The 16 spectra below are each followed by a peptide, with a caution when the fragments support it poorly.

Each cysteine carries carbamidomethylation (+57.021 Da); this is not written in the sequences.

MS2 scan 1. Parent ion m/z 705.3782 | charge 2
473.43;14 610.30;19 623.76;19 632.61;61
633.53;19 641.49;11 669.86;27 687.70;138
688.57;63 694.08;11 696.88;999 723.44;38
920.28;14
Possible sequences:
1) QSVE[+14.0157]NDIHGLRK (confidence 0.30)
2) QSVEND[+14.0157]IHGLRK (confidence 0.05)
3) other (confidence 0.65)
Positional isomers that this scan does not fully resolve.
Ions assigned for the leading candidate: 687.70 is b6, 688.57 is b6 isotope, 723.44 is y6, 473.43 is y4

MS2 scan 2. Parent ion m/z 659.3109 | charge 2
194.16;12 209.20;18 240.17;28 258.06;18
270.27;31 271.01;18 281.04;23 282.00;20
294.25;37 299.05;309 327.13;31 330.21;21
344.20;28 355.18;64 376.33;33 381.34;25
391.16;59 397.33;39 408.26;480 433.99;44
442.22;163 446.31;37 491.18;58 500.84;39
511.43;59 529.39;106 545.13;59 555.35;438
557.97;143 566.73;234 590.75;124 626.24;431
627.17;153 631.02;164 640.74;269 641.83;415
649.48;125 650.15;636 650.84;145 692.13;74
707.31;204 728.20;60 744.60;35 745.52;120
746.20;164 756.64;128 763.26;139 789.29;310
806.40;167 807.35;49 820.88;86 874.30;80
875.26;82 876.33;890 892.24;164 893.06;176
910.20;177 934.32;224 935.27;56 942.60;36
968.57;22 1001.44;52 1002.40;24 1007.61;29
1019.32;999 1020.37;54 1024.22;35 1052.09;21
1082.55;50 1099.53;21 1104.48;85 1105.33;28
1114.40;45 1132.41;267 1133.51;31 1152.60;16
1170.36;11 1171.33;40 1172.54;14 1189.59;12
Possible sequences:
1) NALE[+14.0157]SYAFNM[+15.9949]K (confidence 0.90)
Ions assigned: 1019.32 is y8, 876.33 is y7, 650.15 is p-H2O++, 408.26 is y3, 555.35 is y4, 626.24 is y5, 789.29 is y6, 299.05 is b3, 1132.41 is y9, 566.73 is y9++, 910.20 is b8, 892.24 is b8-H2O, 746.20 is b7-NH3, 442.22 is b4, 627.17 is y5 isotope, 763.26 is b7, 529.39 is b5, 692.13 is b6, 391.16 is y3-NH3, 1020.37 is y8 isotope, 1001.44 is y8-H2O, 1114.40 is y9-H2O, 1171.33 is b10, 294.25 is y2, 1024.22 is b9, 1133.51 is y9 isotope, 281.04 is b3-H2O

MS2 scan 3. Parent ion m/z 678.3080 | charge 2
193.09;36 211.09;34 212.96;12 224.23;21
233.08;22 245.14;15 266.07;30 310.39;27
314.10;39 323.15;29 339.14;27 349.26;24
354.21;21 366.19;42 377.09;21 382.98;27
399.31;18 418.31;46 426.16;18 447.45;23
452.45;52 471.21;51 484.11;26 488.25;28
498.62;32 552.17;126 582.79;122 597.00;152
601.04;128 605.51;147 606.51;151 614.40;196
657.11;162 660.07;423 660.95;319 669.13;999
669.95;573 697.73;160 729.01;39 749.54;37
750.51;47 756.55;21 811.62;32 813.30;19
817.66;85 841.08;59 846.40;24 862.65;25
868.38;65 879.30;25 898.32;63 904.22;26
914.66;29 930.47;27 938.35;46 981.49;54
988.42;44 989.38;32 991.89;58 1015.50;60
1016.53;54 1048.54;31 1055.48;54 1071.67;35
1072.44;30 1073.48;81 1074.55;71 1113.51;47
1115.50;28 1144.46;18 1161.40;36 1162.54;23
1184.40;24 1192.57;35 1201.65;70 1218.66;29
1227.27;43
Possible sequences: no confident match

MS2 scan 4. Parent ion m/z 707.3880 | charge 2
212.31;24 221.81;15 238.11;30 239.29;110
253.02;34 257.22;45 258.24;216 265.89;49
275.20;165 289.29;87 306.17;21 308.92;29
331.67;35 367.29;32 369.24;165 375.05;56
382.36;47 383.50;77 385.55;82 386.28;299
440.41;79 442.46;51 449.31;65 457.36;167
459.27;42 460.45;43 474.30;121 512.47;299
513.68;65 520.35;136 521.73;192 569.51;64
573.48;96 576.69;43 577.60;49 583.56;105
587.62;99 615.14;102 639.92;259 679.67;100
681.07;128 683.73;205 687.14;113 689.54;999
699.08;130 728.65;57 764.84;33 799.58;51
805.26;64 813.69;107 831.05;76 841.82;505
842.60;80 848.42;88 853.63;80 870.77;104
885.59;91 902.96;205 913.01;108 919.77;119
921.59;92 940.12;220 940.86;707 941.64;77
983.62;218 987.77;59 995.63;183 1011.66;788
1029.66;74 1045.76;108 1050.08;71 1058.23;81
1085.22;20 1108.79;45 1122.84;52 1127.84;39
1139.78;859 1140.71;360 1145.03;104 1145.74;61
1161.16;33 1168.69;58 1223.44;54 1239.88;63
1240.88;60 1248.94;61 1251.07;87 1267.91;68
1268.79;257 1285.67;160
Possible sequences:
1) LRLQ[+0.9840]AEEVAQQK (confidence 0.95)
Ions assigned: 1139.78 is b10, 1011.66 is b9, 940.86 is b8, 841.82 is b7, 1140.71 is b10 isotope, 386.28 is y3-NH3, 512.47 is b4, 258.24 is y2-NH3, 457.36 is y4-NH3, 275.20 is y2, 474.30 is y4, 583.56 is b5, 573.48 is y5, 885.59 is y8-NH3, 383.50 is b3, 1267.91 is b11, 1239.88 is a11, 1122.84 is b10-NH3, 257.22 is y2-H2O

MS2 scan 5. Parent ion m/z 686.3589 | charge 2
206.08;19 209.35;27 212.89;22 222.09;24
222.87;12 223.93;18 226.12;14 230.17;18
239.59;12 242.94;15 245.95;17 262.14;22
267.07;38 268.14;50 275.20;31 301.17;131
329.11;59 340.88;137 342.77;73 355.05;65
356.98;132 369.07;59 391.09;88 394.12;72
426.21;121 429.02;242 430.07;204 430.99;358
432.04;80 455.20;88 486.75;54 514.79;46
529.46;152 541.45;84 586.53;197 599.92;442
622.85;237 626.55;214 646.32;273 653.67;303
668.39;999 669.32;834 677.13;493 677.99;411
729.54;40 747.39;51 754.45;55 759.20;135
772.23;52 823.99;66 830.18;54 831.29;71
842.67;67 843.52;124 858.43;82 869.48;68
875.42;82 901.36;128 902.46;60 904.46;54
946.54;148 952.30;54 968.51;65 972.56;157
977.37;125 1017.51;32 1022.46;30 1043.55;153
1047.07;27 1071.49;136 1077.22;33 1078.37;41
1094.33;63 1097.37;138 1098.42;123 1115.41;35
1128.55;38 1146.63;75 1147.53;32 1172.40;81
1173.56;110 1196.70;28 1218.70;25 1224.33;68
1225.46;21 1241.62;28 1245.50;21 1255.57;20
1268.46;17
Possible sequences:
1) [+26.0157]-AKEAAEQDVEKK (confidence 0.40)
2) other (confidence 0.60)
Ions assigned: 677.13 is p-H2O++, 626.55 is b6, 946.54 is y8, 1097.37 is b10, 426.21 is b4, 858.43 is y7-NH3, 875.42 is y7, 1146.63 is y10, 869.48 is b8, 968.51 is b9, 355.05 is b3, 754.45 is b7, 729.54 is y6-NH3, 1128.55 is y10-H2O, 1147.53 is y10 isotope, 1017.51 is y9, 275.20 is y2, 209.35 is b2-NH3, 226.12 is b2

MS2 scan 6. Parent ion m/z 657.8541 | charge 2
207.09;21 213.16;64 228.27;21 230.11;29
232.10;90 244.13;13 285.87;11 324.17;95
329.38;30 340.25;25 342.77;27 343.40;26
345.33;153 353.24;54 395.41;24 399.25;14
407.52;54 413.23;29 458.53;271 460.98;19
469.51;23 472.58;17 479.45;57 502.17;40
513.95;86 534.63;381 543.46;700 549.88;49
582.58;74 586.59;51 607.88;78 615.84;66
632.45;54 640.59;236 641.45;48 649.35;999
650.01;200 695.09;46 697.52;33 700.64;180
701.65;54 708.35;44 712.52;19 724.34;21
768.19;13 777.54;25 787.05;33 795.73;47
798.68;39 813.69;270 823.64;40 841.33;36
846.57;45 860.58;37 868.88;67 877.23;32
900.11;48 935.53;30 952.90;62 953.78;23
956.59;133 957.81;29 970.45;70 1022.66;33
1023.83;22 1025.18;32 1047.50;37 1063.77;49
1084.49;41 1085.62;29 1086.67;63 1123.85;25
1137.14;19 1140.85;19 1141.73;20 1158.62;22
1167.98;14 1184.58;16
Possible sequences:
1) NDEE[+14.0157]LNKLLGR (confidence 0.85)
2) other (confidence 0.15)
Ions assigned: 649.35 is p-H2O++, 543.46 is y9++, 534.63 is y9-H2O++, 458.53 is y4, 813.69 is y7, 700.64 is y6, 345.33 is y3, 956.59 is y8, 232.10 is y2, 970.45 is b8, 213.16 is b2-NH3, 701.65 is y6 isotope, 586.59 is y5, 502.17 is b4, 230.11 is b2

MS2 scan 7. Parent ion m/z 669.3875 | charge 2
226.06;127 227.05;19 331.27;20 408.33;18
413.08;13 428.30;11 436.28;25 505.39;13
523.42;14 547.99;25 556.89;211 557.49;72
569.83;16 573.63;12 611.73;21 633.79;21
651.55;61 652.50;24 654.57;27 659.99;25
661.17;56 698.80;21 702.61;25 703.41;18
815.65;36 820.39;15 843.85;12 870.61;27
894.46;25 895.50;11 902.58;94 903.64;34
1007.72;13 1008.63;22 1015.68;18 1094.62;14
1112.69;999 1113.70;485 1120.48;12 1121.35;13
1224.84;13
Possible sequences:
1) [+26.0157]-AQPLSLEELLAK (confidence 0.70)
2) other (confidence 0.30)
Ions assigned: 1112.69 is y10, 1113.70 is y10 isotope, 556.89 is y10++, 226.06 is b2, 902.58 is y8, 815.65 is y7, 903.64 is y8 isotope, 702.61 is y6, 547.99 is y10-H2O++, 894.46 is b8, 436.28 is b4, 331.27 is y3, 895.50 is b8 isotope

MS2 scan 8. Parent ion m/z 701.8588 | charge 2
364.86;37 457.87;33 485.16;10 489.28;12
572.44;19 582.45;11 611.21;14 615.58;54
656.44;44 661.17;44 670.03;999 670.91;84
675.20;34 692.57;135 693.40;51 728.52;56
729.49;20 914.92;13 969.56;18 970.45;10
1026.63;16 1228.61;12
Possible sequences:
1) [+26.0157]-M[+15.9949]SVEADINGLRR (confidence 0.40)
2) other (confidence 0.60)
Ions assigned: 692.57 is p-H2O++, 728.52 is y6, 364.86 is y6++, 675.20 is b6, 457.87 is y8++, 729.49 is y6 isotope, 1228.61 is b11, 489.28 is b4

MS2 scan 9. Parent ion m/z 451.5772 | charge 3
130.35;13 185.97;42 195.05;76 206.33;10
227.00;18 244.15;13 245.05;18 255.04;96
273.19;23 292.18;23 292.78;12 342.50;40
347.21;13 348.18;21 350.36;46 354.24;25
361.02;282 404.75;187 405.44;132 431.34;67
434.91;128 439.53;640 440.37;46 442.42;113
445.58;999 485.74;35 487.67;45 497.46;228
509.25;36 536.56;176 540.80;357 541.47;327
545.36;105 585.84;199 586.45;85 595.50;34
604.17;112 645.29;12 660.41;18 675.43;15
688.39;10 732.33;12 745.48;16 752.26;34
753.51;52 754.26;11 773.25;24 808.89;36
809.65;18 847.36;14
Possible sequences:
1) E[+14.0157]ESGKPGAHVTVK (confidence 0.50)
2) EE[+14.0157]SGKPGAHVTVK (confidence 0.40)
Positional isomers that this scan does not fully resolve.
Ions assigned for the leading candidate: 445.58 is p-H2O+++, 540.80 is y11++, 361.02 is y11+++, 497.46 is y10++, 404.75 is y8++, 604.17 is b12++, 545.36 is b5 or b11-H2O++, 255.04 is b2-H2O, 350.36 is b7++, 752.26 is b8-H2O, 292.18 is y5++

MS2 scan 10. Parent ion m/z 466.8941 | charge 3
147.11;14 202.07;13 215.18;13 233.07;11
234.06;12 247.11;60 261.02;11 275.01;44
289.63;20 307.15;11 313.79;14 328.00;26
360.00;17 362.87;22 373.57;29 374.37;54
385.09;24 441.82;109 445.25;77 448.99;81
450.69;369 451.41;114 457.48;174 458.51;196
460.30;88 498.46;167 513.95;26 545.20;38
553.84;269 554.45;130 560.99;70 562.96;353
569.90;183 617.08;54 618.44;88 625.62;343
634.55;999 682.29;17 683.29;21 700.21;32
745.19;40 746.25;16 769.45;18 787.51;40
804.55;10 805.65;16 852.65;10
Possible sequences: no reliable match

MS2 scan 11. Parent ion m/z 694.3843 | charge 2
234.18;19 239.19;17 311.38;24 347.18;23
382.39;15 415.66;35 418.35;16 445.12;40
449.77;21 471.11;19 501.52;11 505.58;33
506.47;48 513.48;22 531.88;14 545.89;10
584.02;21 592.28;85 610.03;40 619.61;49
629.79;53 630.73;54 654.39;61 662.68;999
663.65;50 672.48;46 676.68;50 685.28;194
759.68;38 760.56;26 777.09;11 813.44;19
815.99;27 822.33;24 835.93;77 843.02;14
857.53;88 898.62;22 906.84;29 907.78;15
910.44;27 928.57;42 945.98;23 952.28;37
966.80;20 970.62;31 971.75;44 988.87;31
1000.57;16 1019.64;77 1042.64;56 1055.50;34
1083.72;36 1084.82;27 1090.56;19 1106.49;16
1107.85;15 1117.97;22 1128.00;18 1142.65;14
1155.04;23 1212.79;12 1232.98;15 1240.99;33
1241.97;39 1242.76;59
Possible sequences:
1) [+42.0106]-VRAEMEVLLASK (confidence 0.80)
2) other (confidence 0.20)
Ions assigned: 685.28 is p-H2O++, 857.53 is b7, 1019.64 is y9, 630.73 is y6, 1241.97 is b11, 759.68 is y7, 1083.72 is b9, 970.62 is b8, 1084.82 is b9 isotope, 513.48 is y5-H2O

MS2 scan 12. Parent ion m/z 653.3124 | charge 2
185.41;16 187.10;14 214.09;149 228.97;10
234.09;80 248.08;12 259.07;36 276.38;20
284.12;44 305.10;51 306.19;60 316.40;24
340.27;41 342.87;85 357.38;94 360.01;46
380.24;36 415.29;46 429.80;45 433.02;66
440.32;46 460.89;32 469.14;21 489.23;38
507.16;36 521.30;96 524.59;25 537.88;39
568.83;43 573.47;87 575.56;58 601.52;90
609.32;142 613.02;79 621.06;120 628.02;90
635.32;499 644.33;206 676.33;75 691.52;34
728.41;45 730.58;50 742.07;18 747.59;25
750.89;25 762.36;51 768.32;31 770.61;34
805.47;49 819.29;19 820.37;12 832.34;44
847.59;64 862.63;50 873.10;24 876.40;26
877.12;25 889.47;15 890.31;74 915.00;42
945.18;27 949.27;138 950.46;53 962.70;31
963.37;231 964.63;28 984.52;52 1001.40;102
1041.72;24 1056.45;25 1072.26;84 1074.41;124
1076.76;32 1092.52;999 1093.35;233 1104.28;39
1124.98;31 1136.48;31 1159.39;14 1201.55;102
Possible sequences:
1) NVESGE[+14.0157]EELASK (confidence 0.60)
2) NVE[+14.0157]SGEEELASK (confidence 0.25)
3) other (confidence 0.15)
Positional isomers that this scan does not fully resolve.
Ions assigned for the leading candidate: 1092.52 is y10, 1093.35 is y10 isotope, 963.37 is y9, 644.33 is p-H2O++, 214.09 is b2, 1074.41 is y10-H2O, 1001.40 is b9, 234.09 is y2, 676.33 is y6, 305.10 is y3, 876.40 is y8, 469.14 is b5-H2O, 1159.39 is b11

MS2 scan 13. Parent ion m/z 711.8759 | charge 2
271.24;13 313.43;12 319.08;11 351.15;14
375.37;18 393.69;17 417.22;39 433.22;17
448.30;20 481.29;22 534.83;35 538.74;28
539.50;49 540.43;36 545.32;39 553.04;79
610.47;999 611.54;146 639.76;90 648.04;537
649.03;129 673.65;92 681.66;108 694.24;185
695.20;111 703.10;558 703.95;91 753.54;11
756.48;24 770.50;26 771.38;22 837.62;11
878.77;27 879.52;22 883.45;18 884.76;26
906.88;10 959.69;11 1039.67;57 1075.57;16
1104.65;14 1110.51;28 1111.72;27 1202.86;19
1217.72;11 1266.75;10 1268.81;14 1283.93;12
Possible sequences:
1) RRPENPKPQ[+0.9840]DGK (confidence 0.98)
Ions assigned: 610.47 is b10++, 703.10 is p-H2O++, 673.65 is y6, 553.04 is b9++, 539.50 is b4, 545.32 is y5, 1110.51 is y10, 878.77 is b7, 770.50 is y7, 884.76 is y8, 448.30 is y4

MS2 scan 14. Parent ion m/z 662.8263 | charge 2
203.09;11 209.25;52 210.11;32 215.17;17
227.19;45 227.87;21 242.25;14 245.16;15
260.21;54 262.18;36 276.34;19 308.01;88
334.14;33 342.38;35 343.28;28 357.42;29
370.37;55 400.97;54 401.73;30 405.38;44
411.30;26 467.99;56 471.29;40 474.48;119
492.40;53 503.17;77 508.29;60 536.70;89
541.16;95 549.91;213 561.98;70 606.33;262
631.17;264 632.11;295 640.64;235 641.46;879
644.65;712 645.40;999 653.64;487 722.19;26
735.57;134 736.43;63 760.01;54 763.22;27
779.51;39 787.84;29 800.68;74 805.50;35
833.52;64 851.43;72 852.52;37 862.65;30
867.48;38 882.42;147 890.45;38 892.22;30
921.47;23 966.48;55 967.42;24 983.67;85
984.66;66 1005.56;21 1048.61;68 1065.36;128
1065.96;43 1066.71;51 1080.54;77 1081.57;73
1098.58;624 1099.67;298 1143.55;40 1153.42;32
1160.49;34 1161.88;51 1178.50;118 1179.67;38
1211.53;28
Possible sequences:
1) [+42.0106]-ALDTM[+15.9949]NFDVIK (confidence 0.50)
2) other (confidence 0.50)
Ions assigned: 1098.58 is y9, 653.64 is p-H2O++, 1099.67 is y9 isotope, 606.33 is y10++, 549.91 is y9++, 882.42 is y7, 735.57 is y6, 1065.36 is b9, 474.48 is y4, 1178.50 is b10, 983.67 is y8, 1080.54 is y9-H2O, 851.43 is b7, 1048.61 is b9-NH3, 984.66 is y8 isotope, 833.52 is b7-H2O, 736.43 is y6 isotope, 260.21 is y2, 209.25 is b2-H2O, 227.19 is b2, 1179.67 is b10 isotope, 852.52 is b7 isotope, 1211.53 is y10, 242.25 is y2-H2O

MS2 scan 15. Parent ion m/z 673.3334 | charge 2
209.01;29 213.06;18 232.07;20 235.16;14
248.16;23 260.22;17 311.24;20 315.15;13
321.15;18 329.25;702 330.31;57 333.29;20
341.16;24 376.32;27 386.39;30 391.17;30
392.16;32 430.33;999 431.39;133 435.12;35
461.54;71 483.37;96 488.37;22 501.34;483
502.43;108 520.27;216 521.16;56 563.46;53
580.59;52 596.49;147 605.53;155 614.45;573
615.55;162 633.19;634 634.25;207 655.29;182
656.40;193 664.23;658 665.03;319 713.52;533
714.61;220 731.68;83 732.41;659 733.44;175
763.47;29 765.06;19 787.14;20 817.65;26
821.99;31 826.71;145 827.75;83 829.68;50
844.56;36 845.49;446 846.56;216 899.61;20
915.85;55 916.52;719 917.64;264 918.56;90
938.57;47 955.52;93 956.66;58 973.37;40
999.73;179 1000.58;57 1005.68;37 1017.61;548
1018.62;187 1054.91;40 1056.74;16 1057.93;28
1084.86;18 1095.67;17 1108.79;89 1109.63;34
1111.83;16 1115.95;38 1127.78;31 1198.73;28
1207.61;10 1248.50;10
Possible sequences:
1) [+42.0106]-MGCEIVIATPGR (confidence 0.85)
2) other (confidence 0.15)
Ions assigned: 430.33 is y4, 916.52 is b8, 329.25 is y3, 732.41 is b6, 664.23 is p-H2O++, 633.19 is b5, 614.45 is y6, 1017.61 is b9, 713.52 is y7, 501.34 is y5, 845.49 is b7, 917.64 is b8 isotope, 714.61 is y7 isotope, 846.56 is b7 isotope, 520.27 is b4, 634.25 is b5 isotope, 1018.62 is b9 isotope, 733.44 is b6 isotope, 615.55 is y6 isotope, 596.49 is y6-H2O, 826.71 is y8, 431.39 is y4 isotope, 502.43 is y5 isotope, 483.37 is y5-H2O, 955.52 is y9, 827.75 is y8 isotope, 956.66 is y9 isotope, 521.16 is b4 isotope, 938.57 is y9-NH3, 391.17 is b3, 311.24 is y3-H2O

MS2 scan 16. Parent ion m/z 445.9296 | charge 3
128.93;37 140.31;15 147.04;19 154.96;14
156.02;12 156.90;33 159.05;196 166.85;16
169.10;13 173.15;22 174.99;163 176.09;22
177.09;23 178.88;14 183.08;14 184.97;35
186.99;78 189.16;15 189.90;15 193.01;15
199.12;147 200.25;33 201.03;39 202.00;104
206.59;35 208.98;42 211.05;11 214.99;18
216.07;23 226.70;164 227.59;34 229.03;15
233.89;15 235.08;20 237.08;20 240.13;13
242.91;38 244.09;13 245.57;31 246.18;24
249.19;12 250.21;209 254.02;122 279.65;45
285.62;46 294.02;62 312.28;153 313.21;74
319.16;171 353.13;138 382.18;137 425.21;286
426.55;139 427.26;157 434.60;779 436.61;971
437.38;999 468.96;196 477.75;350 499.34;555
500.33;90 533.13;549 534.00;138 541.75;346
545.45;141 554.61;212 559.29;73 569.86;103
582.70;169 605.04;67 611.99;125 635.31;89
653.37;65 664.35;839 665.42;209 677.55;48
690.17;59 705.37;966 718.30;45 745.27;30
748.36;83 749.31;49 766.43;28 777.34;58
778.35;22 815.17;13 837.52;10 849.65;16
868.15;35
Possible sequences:
1) [+26.0157]-LNQSPSLAPVKR (confidence 0.80)
2) other (confidence 0.20)
Ions assigned: 434.60 is y8++, 499.34 is y4, 477.75 is y9++, 541.75 is y10++, 425.21 is y8-H2O++, 250.21 is y4++, 468.96 is b4 or y9-H2O++, 174.99 is y1, 382.18 is b3, 254.02 is b2, 500.33 is y4 isotope, 635.31 is b6-H2O, 748.36 is b7-H2O, 653.37 is b6, 766.43 is b7, 237.08 is b2-NH3

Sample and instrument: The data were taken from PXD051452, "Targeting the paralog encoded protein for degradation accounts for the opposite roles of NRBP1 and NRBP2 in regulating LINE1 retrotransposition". Sample origin: Homo sapiens. The protease here was trypsin. Expect fragment mass errors of up to 0.5 m/z.